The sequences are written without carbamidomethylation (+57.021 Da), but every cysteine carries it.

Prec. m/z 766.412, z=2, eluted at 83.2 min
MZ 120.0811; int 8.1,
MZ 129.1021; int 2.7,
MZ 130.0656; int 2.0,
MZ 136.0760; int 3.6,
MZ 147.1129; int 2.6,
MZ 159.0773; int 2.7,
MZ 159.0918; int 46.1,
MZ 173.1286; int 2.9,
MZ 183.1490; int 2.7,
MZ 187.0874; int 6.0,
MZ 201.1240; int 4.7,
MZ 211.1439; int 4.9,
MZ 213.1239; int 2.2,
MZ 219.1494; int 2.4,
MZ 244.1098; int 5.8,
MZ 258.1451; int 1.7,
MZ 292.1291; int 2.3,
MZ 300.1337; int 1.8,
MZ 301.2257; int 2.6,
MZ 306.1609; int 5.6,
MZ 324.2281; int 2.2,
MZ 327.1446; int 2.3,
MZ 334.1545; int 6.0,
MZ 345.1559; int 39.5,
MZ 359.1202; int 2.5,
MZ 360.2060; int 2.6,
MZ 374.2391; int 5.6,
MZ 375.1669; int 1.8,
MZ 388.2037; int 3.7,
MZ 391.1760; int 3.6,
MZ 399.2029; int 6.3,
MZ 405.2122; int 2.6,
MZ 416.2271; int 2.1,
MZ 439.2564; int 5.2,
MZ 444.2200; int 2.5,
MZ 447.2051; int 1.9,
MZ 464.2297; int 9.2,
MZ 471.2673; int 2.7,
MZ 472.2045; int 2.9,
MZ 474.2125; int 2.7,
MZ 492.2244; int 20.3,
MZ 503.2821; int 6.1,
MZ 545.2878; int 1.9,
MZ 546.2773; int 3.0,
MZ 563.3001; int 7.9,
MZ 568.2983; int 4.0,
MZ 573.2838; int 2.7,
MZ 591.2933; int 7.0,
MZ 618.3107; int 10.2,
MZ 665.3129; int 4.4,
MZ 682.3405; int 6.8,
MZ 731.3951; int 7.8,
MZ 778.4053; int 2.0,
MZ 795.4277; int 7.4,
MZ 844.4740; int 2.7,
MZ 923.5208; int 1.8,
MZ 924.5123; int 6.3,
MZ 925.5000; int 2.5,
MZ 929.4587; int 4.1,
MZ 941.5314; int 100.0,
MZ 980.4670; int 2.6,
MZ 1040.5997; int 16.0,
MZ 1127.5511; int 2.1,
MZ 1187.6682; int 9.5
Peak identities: y1 (147.1129); y3 (374.2391); y4 (503.2821); y5 (618.3107); y6 (731.3951); y7 (844.4740); y8 (941.5314); y8++ (471.2673); y9 (1040.5997); y10 (1187.6682); b2 (159.0773); b3 (345.1559); b4 (492.2244); b5 (591.2933); y1-H2O (129.1021); y8-H2O (923.5208); y8-NH3 (924.5123); b3-H2O (327.1446); b4-H2O (474.2125); b5-H2O (573.2838); a4 (464.2297); a5 (563.3001); int PL-CO (183.1490); int PL (211.1439); int GW (244.1098); int WF-CO (306.1609); int PLI (324.2281); int WF (334.1545); int DEN (359.1202); int GWF (391.1760); int PLID (439.2564); int IDEN (472.2045); int PLIDE (568.2983); int PLIDEN (682.3405); F immonium (120.0811); W immonium (159.0918)
Match: TGWFVPLIDENLK (confidence 99%)
Calculated monoisotopic mass: 1530.8082 Da
Backbone bonds with an ion: 10 of 12
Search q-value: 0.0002
Protein match: TonB-dependent receptor, plug (PBR_0911, D8DVB1)
Position in protein: 712-724
Order not shown by the fragments: T1-G2, N11-L12

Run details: The sample is from Segatella baroniae B14. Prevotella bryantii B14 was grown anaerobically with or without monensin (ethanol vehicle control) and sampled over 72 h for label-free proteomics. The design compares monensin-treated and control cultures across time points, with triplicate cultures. The sample: strain: B14; material: cells; medium: M2-B. For digestion, trypsin was used. MS instrument: Q Exactive HF | fragmentation: HCD.